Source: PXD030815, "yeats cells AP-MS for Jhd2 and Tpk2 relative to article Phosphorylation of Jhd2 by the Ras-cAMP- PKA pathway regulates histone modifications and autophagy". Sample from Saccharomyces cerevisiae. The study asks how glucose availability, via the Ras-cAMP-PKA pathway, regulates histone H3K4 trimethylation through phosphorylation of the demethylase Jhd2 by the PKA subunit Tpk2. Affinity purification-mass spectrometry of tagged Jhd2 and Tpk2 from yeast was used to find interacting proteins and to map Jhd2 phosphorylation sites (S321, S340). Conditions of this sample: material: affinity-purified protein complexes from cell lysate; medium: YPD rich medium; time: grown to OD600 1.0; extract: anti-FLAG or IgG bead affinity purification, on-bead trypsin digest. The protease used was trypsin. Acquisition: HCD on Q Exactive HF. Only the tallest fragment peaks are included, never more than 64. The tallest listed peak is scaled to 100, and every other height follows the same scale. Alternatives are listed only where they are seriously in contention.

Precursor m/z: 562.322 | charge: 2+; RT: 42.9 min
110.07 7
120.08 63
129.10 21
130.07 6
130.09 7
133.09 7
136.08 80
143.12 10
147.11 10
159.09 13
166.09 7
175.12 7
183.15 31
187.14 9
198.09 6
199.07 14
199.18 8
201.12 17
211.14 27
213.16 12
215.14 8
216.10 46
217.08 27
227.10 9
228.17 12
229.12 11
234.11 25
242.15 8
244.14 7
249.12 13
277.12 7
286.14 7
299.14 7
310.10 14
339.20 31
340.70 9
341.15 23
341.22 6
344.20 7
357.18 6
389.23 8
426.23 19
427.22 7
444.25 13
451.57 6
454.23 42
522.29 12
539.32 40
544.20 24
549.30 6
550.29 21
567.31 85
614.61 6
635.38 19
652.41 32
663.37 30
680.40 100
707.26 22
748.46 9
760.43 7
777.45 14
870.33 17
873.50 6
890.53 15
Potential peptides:
- LPENLLPLQS	99%
Monoisotopic mass: 1122.6285 Da; Matched intensity: 56%; Backbone bonds with an ion: 6 of 9; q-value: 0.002; Source protein: Acetyl-CoA hydrolase (ACH1, P32316); Species: Saccharomyces cerevisiae; Measured neutral mass: 1122.629 Da; Specificity: one end was not made by the enzyme
Assignments: [(680.40, "b6"), (567.31, "b5"), (216.10, "y2-H2O"), (454.23, "b4"), (539.32, "y5-H2O"), (652.41, "y6-H2O"), (339.20, "int(PLQ)"), (183.15, "a2"), (663.37, "b6-NH3"), (217.08, "y2-NH3"), (211.14, "b2"), (234.11, "y2"), (341.15, "int(PEN)"), (550.29, "b5-NH3"), (426.23, "y4-H2O"), (890.53, "b8"), (777.45, "b7"), (444.25, "y4"), (227.10, "int(PE)"), (242.15, "int(LQ)"), (427.22, "y4-NH3"), (760.43, "b7-NH3"), (549.30, "b5-H2O"), (357.18, "int(ENL)"), (341.22, "int(NLL)"), (873.50, "b8-NH3")]